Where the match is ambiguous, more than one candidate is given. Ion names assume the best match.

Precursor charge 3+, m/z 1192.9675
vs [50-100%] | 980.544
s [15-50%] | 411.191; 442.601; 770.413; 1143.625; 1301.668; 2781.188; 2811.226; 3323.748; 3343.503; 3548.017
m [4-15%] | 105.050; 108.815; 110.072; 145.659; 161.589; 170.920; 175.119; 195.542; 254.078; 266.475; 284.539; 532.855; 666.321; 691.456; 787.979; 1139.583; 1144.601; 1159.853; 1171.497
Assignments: 175.119 -> y1, 770.413 -> y7, 980.544 -> y9, 1143.625 -> y10, 1301.668 -> y12, 666.321 -> b6, 110.072 -> H immonium
Leading candidate: ETHALNPLLFIAATQNPTETLGTYPLPAAQLDR
Est. probability: 0.60
Could also be: something else 0.40
Precursor neutral mass: 3575.881 Da

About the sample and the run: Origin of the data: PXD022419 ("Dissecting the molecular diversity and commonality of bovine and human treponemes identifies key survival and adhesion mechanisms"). Sample conditions: material: cell pellet. Digestion was done with trypsin. Spectrometer: Q Exactive.